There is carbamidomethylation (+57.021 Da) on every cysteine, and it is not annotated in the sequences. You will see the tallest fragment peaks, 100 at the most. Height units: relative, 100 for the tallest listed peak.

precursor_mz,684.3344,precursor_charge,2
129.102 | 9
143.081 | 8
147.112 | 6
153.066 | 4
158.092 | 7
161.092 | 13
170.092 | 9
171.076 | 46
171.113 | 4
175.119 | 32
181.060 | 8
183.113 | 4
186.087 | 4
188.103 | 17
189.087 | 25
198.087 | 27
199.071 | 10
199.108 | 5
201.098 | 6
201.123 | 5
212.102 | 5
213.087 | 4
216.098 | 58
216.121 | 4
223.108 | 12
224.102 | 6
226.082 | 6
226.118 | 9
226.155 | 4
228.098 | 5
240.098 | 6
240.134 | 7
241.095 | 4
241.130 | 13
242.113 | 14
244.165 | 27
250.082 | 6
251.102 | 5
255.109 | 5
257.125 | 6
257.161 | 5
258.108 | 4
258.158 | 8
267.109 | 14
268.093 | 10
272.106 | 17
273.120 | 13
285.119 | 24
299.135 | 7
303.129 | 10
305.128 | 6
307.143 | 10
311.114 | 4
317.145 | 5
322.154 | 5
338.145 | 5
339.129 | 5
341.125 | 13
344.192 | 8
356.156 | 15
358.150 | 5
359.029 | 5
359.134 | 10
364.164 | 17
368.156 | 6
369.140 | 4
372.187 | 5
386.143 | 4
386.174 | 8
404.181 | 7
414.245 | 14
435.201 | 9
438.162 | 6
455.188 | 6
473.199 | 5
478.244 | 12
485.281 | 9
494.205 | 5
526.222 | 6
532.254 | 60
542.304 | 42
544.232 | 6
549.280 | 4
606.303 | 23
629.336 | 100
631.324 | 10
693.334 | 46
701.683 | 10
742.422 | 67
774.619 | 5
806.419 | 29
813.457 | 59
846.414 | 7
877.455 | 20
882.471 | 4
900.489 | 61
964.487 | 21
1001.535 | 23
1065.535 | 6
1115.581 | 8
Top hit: STNTSALSGAGVM(+15.99)R
ID confidence: 99%
Modified residues: oxidation on M13; Calculated monoisotopic mass: 1366.6511 Da; Cleavages seen: 11 of 13; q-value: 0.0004; Protein: Sorting nexin-2 (MGAL_10B019760, A0A8B6DEG7); Location: 277-290; Measured neutral mass: 1366.654 Da; Residues the ladder does not order: S1-T2, G11-V12
Peaks accounted for:
ion	m/z
y1-NH3	158.092
a2	161.092
b2-H2O	171.076
y1	175.119
internal-GAG	186.087
b2	189.087
internal-SGA-H2O	198.087
internal-SGA	216.098
y2-CH4SO	258.158
internal-SGAG	273.120
b3-H2O	285.119
internal-TNT-H2O	299.135
b3	303.129
y2-NH3	305.128
internal-TNT	317.145
y2	322.154
b4	404.181
y4-CH4SO	414.245
b5-H2O	473.199
y4	478.244
y5-CH4SO	485.281
y5-NH3	532.254
y6-CH4SO	542.304
b6-H2O	544.232
y5	549.280
y6	606.303
y7-CH4SO	629.336
y7	693.334
y8-CH4SO	742.422
y8	806.419
y9-CH4SO	813.457
y9	877.455
y10-CH4SO	900.489
y10	964.487
y11-CH4SO	1001.535
y11	1065.535
y12-CH4SO	1115.581

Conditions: This one is from Mytilus galloprovincialis. Enzyme: trypsin. Measured on LTQ Orbitrap Velos.